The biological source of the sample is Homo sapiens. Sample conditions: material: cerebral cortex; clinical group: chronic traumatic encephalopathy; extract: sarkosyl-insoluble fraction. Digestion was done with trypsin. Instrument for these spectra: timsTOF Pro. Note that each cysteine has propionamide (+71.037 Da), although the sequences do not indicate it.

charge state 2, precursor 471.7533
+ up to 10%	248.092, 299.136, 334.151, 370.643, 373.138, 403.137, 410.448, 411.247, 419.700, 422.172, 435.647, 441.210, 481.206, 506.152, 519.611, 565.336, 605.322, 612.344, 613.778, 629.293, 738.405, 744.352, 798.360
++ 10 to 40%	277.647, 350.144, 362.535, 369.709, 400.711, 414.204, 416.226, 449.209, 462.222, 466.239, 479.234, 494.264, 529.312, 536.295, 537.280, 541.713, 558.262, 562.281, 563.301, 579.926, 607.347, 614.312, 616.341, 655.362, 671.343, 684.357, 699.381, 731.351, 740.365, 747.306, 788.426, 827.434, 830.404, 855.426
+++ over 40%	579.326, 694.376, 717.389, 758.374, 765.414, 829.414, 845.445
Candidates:
#1 PGATSISPGR, 99%
Calculated mass: 941.4930 Da | Matched intensity: 26% | Protein match: Sacsin (SACS, Q9NZJ4) | Position in protein: 2656-2665 | Species: Homo sapiens | Neutral mass: 941.492 Da | Order not shown by the fragments: P8-R10
Peak labels: 414.204 [b5]; 416.226 [y4]; 529.312 [y5]; 614.312 [b7]; 616.341 [y6]; 699.381 [y7-H2O]; 717.389 [y7]; 788.426 [y8]; 827.434 [y9-H2O]; 845.445 [y9]